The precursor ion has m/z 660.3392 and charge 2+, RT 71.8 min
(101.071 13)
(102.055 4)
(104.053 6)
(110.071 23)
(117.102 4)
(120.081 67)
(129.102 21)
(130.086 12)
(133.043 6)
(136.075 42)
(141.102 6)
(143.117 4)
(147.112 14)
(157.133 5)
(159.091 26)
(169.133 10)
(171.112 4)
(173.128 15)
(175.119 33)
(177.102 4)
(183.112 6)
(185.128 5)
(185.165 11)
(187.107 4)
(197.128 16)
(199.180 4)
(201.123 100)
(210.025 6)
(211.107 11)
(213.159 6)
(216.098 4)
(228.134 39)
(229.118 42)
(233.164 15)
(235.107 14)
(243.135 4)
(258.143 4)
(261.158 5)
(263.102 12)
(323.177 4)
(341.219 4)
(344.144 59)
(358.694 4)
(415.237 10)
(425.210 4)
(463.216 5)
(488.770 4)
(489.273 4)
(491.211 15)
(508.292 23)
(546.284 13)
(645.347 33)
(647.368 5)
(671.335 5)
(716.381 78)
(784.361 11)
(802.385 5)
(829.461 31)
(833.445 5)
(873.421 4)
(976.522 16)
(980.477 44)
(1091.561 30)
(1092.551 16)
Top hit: DIDFIAHSFVR
How sure: secure, 99%
Modifications: none | Chemical formula: C61H90N16O17 | Theoretical neutral mass: 1318.6670 Da | Mass error: -2.4 ppm | Explained intensity: 62% | Cleavages seen: 7 of 10 | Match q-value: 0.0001 | Observed mass: 1318.664 Da | Stretches of unproven order: D1-I2, S8-V10
Assignments:
110.071	immonium H
120.081	immonium F
157.133	internal-IA-CO
175.119	y1
185.128	internal-IA
201.123	a2
211.107	b2-H2O
229.118	b2
233.164	internal-FI-CO
235.107	internal-SF
261.158	internal-FI
263.102	internal-DF
323.177	y5^2+
344.144	b3
358.694	y6^2+
415.237	y7^2+
463.216	a4
488.770	y8^2+
489.273	internal-IDFI
491.211	b4
508.292	y4
546.284	y9^2+
645.347	y5
716.381	y6
829.461	y7
976.522	y8
1091.561	y9

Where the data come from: The sample: organism: human gut metagenome; material: feces; clinical group: healthy; extract: protein fraction from sequential DNA/RNA/protein extraction, in-gel tryptic digest. Proteins were cut into peptides with trypsin. Analysis was carried out on Q Exactive HF.